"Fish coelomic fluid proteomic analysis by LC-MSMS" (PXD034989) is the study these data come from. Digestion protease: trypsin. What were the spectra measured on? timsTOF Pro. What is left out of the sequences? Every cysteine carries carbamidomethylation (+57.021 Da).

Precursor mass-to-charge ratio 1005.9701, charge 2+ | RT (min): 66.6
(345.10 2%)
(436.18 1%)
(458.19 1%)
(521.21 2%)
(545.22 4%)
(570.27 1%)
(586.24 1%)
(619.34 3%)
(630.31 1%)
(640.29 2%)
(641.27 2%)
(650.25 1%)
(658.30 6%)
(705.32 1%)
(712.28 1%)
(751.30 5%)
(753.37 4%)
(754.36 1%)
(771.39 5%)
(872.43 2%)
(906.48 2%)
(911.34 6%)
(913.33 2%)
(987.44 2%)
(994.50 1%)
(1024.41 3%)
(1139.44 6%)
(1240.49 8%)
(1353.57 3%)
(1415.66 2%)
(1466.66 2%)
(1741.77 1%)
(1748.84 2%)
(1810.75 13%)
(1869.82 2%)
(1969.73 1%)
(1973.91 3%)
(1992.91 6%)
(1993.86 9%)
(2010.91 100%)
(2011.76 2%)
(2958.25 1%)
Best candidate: FDHWQQNTFTSPFEVK
Match confidence: 0.60
Neutral mass: 2009.926 Da
Fragment ions: y5 (619.34); y14 (1748.84); b4 (586.24)